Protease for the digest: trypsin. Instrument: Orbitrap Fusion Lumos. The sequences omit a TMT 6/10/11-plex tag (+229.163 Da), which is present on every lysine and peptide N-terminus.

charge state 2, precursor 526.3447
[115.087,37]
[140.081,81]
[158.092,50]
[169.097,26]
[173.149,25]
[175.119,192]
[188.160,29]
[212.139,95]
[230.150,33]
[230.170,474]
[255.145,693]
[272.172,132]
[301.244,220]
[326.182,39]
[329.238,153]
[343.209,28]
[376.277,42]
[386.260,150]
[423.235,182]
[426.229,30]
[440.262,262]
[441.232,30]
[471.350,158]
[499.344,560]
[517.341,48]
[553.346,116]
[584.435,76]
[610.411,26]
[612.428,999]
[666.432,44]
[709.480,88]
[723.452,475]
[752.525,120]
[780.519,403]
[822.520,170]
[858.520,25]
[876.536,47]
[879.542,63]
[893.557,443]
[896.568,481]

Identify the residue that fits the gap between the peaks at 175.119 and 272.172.
The spacing comes out at 97.053. That corresponds to proline (P), residue mass 97.053.

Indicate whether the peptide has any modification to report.
No, none.

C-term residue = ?
Arginine, i.e. R.

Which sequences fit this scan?
VGLLPAPR
ID confidence: 99%
Close rivals: n/a

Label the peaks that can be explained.
175.119 y1; 272.172 y2; 343.209 y3; 440.262 y4; 553.346 y5; 666.432 y6; 723.452 y7; 329.238 b1; 386.260 b2; 499.344 b3; 612.428 b4; 709.480 b5; 780.519 b6; 158.092 y1-NH3; 255.145 y2-NH3; 326.182 y3-NH3; 423.235 y4-NH3; 301.244 a1; 471.350 a3; 584.435 a4; 752.525 a6; 517.341 parent-H2O++; 169.097 internal PA; 230.170 intact tag

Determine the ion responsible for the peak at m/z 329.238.
m/z 329.238 is assigned as b1, that is, the first residue (V), charge 1+.

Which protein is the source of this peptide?
A-kinase anchor protein 2 C-terminal domain-containing protein (A0A8C0P1H9), residues 300 to 307; it is shared, with other genes numbering 1.

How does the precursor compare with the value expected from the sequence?
With a calculated m/z of 526.3449, the error comes to -0.4 ppm.

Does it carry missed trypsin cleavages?
Missed cleavages: none.